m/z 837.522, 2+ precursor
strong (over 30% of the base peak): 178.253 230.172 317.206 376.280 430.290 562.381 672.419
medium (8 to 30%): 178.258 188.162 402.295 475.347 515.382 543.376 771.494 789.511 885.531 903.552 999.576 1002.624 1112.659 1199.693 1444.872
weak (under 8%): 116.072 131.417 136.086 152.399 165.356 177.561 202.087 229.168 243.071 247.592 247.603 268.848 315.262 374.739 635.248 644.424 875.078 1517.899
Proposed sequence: [+229.1629]-SLLEVNNLSVK[+229.1629]
Confidence: 0.99
PTMs: a TMT 6/10/11-plex tag on the N-terminus and a TMT 6/10/11-plex tag on K11 | Elemental formula: C69[13C]8H134N16[15N]2O22 | Matched intensity: 69% | Protein match: Nickel import system ATP-binding protein NikD (Dhaf_1274, B8G213) | Measured neutral mass: 1673.029 Da | Residues whose order the peaks leave open: none
Interpreted peaks: y1 = 376.280 | y2 = 475.347 | y3 = 562.381 | y5 = 789.511 | y6 = 903.552 | y7 = 1002.624 | b1 = 317.206 | b2 = 430.290 | b3 = 543.376 | b4 = 672.419 | b5 = 771.494 | b6 = 885.531 | b7 = 999.576 | b8 = 1112.659 | b9 = 1199.693 | a2 = 402.295 | a3 = 515.382 | a4 = 644.424 | whole tag = 230.172

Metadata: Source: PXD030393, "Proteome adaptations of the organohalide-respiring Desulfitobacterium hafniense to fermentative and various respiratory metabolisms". The biological material was derived from Desulfitobacterium hafniense DCB-2. The sample: strain: DCB-2; material: cells; extract: OFF-Gel peptide fraction; fraction: 06. Protease for the digest: trypsin. Peptides were fragmented with HCD and the spectra were recorded on Orbitrap Fusion Lumos.